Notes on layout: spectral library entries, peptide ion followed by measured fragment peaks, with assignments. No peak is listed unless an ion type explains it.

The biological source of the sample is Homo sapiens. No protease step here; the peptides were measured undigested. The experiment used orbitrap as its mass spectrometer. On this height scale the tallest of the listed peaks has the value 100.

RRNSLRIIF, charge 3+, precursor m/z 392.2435
{112.09, 3} (Imm-R-NH3)
{120.08, 52} (Imm-F)
{166.09, 13} (y1)
{214.13, 2} (b3^2+)
{279.17, 2} (y2)
{313.21, 6} (b2)
{314.19, 2} (b5^2+)
{386.57, 2} (prec-NH3^3+)
{439.78, 6} (b7-H2O^2+)
{496.81, 2} (b8-NH3^2+)
{497.26, 2} (b4-NH3)
{509.81, 1} (y8^2+)
{610.34, 2} (b5-NH3)
{661.44, 2} (y5)
{748.47, 2} (y6)
{766.44, 74} (b6-NH3)
{783.47, 21} (b6)
{862.51, 3} (y7)
{879.53, 18} (b7-NH3)
{1174.71, 100} (prec)
Match confidence: confident

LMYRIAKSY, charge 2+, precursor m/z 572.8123
{112.09, 9} (Imm-R-NH3)
{136.08, 100} (Imm-Y)
{182.08, 67} (y1)
{245.13, 8} (b2)
{251.10, 8} (y2-H2O)
{269.11, 29} (y2)
{482.28, 21} (b8^2+)
{564.30, 24} (b4)
{649.39, 9} (a5)
{677.38, 6} (b5)
{720.42, 13} (a6)
{737.43, 12} (y6)
{748.42, 21} (b6)
{876.51, 67} (b7)
{900.49, 35} (y7)
{1031.53, 37} (y8)
Match confidence: confident

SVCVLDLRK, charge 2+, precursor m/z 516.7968
{129.10, 81} (y1-H2O)
{130.09, 8} (y1-NH3)
{147.11, 10} (y1)
{159.11, 100} (a2)
{187.11, 25} (b2)
{290.12, 7} (b3)
{416.30, 43} (y3)
{431.20, 4} (CVLD internal)
{435.23, 8} (b8-NH3^2+)
{514.30, 5} (y4-NH3)
{531.32, 7} (y4)
{644.41, 24} (y5)
{743.47, 5} (y6)
{846.49, 52} (y7)
Match confidence: confident

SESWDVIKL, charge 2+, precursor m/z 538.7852
{132.10, 13} (y1)
{159.09, 25} (Imm-W)
{189.09, 100} (a2)
{199.07, 5} (b2-H2O)
{217.08, 49} (b2)
{242.19, 19} (y2-H2O)
{243.17, 9} (y2-NH3)
{260.20, 55} (y2)
{286.10, 6} (b3-H2O)
{304.11, 7} (b3)
{328.19, 3} (DVI internal)
{371.13, 4} (SWD-H2O internal)
{373.28, 10} (y3)
{389.15, 87} (SWD internal)
{401.18, 12} (WDV internal)
{472.18, 3} (b4-H2O)
{472.35, 3} (y4)
{488.21, 29} (SWDV internal)
{514.27, 2} (WDVI internal)
{587.21, 4} (b5-H2O)
{587.38, 12} (y5)
{773.46, 6} (y6)
{860.49, 11} (y7)
Match confidence: confident